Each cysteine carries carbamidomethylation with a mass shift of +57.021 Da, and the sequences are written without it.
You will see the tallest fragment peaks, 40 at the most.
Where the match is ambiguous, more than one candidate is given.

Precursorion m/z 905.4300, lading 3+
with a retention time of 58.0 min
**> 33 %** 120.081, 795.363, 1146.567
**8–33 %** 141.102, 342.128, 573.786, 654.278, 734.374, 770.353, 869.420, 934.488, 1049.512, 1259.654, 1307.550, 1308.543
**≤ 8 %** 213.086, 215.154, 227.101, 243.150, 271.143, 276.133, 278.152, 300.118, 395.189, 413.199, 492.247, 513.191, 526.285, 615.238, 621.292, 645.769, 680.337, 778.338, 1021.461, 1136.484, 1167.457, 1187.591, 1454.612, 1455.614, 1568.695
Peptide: (ac)-VFQTYDPEDNGFIPDSLLEDVMK [strong]
Elemental formula: C122H180N26O42S
Precursor error: +7.8 ppm
Matched intensity: 62%
Backbone bonds with an ion: 9 of 22
From protein: Ubiquitin carboxyl-terminal hydrolase MINDY-3 (MINDY3, Q9H8M7)
Protein positions: 311-333
Protein's organism: Homo sapiens
Assignments: {"120.081": "F immonium", "213.086": "internal DP", "227.101": "internal PE", "271.143": "b2-18", "276.133": "internal FQ", "278.152": "y2", "300.118": "internal PDS", "342.128": "internal DPE", "413.199": "internal IPDS", "492.247": "y4", "513.191": "internal PEDNG", "526.285": "internal PDSLL", "573.786": "y10(2+)", "621.292": "y5", "734.374": "y6", "778.338": "b6-18", "934.488": "y8", "1049.512": "y9", "1146.567": "y10", "1259.654": "y11", "1308.543": "b11", "1455.614": "b12", "1568.695": "b13"}

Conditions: The sample analysed here came from Homo sapiens. Protein digestion was performed with trypsin. Fragmentation | HCD.